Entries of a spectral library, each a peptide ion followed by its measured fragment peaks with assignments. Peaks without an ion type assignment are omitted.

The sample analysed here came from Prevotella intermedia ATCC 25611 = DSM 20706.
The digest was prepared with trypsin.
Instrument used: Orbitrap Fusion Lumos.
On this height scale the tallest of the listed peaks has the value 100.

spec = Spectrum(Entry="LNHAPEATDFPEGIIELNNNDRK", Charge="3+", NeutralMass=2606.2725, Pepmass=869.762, masses=[110.07, 120.08, 181.11, 209.10, 227.10, 298.14, 303.21, 347.18, 348.17, 365.19, 397.21, 399.19, 408.23, 418.22, 419.20, 436.23, 475.22, 514.21, 532.28, 558.29, 646.33, 661.28, 733.36, 743.34, 747.88, 756.39, 760.37, 829.93, 856.42, 873.45, 949.44, 984.48, 985.47, 1002.49, 1068.51, 1078.02, 1079.48, 1086.53, 1096.50, 1098.54, 1115.58, 1122.05, 1414.73, 1492.70, 1511.78, 1658.85], heights=[23, 33, 11, 27, 11, 49, 33, 17, 14, 92, 19, 9, 20, 9, 12, 80, 11, 34, 11, 13, 18, 22, 15, 11, 9, 37, 53, 21, 9, 55, 37, 9, 15, 90, 13, 17, 11, 90, 75, 15, 100, 14, 28, 12, 99, 14], label=["imm(H)", "imm(F)", "HA-28 internal", "HA internal", "PE internal", "APE internal", "y2", "b3-18", "b3-17", "b3", "PEGI internal", "PEAT internal", "a4", "b4-18", "b4-17", "b4", "b9(2+)", "PEATD internal", "y4", "y9(2+)", "y5", "PEATDF internal", "b7", "y6-17", "y13-17(2+)", "y13(2+)", "y6", "y14(2+)", "y7-17", "y7", "b9", "y8-18", "y8-17", "y8", "a10", "y19-17(2+)", "b10-17", "y19(2+)", "b10", "y9-17", "y9", "y20(2+)", "y12", "b14", "y13", "y14"])
Certainty: very high, 99%